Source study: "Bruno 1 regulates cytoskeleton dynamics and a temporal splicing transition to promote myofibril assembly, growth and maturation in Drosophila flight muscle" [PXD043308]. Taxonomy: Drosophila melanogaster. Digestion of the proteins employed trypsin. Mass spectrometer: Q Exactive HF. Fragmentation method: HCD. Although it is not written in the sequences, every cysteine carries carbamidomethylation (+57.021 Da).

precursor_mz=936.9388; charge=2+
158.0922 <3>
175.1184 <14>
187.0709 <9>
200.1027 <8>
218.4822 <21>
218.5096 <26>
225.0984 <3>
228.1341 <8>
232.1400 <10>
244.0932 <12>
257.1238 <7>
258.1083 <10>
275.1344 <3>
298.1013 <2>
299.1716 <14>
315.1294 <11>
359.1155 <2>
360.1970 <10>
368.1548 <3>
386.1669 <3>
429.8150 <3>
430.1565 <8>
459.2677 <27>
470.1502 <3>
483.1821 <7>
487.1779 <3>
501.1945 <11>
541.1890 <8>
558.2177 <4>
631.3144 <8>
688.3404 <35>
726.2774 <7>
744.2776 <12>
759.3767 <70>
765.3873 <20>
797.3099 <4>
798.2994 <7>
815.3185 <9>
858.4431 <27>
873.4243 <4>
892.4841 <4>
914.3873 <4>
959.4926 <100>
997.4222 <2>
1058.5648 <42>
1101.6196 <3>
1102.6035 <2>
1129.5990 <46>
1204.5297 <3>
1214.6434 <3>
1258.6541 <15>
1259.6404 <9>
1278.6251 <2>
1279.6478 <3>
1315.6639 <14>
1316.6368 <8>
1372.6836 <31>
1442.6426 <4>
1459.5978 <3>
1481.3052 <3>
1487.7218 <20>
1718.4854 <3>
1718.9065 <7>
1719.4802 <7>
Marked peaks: 175.12 -> y1; 360.20 -> y4; 459.27 -> y5; 631.31 -> y7; 688.34 -> y8; 759.38 -> y9; 858.44 -> y10; 959.49 -> y11; 1058.56 -> y12; 1129.60 -> y13; 1258.65 -> y14; 1315.66 -> y15; 1372.68 -> y16; 1487.72 -> y17; 187.07 -> b2; 258.11 -> b3; 386.17 -> b4; 501.19 -> b5; 558.22 -> b6; 744.28 -> b8; 815.32 -> b9; 914.39 -> b10; 158.09 -> y1-NH3; 368.15 -> b4-H2O; 483.18 -> b5-H2O; 541.19 -> b6-NH3; 726.28 -> b8-H2O; 797.31 -> b9-H2O; 798.30 -> b9-NH3; 997.42 -> b11-H2O; 200.10 -> internal AQ; 228.13 -> internal VAG; 244.09 -> internal QN[+0.9840]; 315.13 -> internal DAQ; 430.16 -> internal DAQN[+0.9840]
Peptide candidates:
1. ADAQN[+0.9840]GGEAVTVAGGDVGGAR: 0.99
PTMs: deamidation on N5
Molecular formula: C74H121N25O32
Precursor mass error: +1.1 ppm
Bond coverage: 16 of 20
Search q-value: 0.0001
Protein: LD30155p (lost, Q9VN21)
Protein positions: 516-536
Order taken from the database: A1-D2, G15-D16, G18-A20